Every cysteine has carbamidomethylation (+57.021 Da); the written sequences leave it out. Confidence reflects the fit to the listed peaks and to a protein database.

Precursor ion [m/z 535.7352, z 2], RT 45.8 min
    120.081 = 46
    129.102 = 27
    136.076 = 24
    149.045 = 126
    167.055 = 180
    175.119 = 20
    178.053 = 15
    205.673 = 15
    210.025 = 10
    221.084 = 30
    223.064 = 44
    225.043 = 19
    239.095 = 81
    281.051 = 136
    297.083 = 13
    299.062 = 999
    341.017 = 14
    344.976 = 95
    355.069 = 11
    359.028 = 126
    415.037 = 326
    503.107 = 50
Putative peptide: not identified
Observed mass: 1069.456 Da

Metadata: Derived from Homo sapiens. The sample: material: oocyte (single cell); time: metaphase II; treatment: in vivo maturation. Enzymatic digestion was performed using trypsin. Instrument and fragmentation method: Q Exactive HF, HCD.